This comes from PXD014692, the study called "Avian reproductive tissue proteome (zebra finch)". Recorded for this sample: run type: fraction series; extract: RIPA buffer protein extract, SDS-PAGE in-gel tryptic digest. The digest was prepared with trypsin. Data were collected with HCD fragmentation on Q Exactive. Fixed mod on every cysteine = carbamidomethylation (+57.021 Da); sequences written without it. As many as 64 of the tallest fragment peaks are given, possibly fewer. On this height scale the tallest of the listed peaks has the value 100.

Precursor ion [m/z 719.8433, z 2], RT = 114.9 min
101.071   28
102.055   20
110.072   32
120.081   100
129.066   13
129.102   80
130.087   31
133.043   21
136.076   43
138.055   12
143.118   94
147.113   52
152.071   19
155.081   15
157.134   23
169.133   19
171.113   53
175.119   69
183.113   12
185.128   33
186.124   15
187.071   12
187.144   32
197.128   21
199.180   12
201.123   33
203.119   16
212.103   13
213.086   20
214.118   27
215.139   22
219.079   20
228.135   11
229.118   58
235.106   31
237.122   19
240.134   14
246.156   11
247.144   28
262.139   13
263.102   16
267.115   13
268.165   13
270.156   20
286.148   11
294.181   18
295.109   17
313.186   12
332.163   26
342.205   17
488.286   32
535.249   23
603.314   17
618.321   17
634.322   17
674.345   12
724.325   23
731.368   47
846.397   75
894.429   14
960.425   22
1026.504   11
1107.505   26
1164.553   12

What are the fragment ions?
147.11 y(1)
262.14 y(2)
535.25 y(4)
634.32 y(5)
846.40 y(7)
1107.51 y(9)
185.13 b(2)
332.16 b(3)
129.10 y(1)-H2O
130.09 y(1)-NH3
268.17 b(3)-CH4SO
157.13 a(2)
120.08 immonium F

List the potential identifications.
LAM(ox)FNPDVSWDK
Reliability: 0.90

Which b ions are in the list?
b2 and b3.